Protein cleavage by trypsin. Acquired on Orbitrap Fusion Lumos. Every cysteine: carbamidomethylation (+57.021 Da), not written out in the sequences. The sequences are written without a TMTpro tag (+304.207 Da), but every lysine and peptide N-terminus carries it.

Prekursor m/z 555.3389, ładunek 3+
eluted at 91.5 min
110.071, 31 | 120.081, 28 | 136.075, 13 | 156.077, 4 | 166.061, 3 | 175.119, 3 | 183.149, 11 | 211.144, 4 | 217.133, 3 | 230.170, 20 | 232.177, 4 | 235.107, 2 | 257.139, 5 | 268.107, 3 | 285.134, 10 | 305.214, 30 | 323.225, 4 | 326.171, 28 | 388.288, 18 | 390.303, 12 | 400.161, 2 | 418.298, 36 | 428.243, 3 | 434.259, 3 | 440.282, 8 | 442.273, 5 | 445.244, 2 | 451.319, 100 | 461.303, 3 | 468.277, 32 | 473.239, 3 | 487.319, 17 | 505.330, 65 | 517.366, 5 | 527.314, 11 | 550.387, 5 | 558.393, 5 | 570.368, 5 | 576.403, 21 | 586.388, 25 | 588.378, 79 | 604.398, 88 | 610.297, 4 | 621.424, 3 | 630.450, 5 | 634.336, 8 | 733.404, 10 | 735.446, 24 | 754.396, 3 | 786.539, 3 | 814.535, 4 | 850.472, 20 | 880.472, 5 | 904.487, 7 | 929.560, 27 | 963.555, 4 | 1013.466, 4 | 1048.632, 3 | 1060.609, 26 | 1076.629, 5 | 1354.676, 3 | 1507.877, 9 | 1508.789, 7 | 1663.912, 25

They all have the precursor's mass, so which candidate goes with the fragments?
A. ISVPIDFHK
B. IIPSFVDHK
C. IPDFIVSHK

Answer: A, ISVPIDFHK.

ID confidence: 0.99
Interpreted peaks:
ion	m/z
y(1)	451.319
y(2)	588.378
y(3)	735.446
y(4)	850.472
y(5)	963.555
y(6)	1060.609
b(1)	418.298
b(2)	505.330
b(3)	604.398
b(5)	814.535
b(6)	929.560
b(7)	1076.629
y(2)-H2O	570.368
b(2)-H2O	487.319
b(3)-H2O	586.388
a(1)	390.303
a(3)	576.403
a(5)	786.539
a(7)	1048.632
int(PI-CO)	183.149
int(PI)	211.144
int(FH-CO)	257.139
int(FH)	285.134
int(PID)	326.171
int(DFH)	400.161
int(PIDF)	473.239
int(PIDFH)	610.297
imm. H	110.071
imm. F	120.081
intact tag	305.214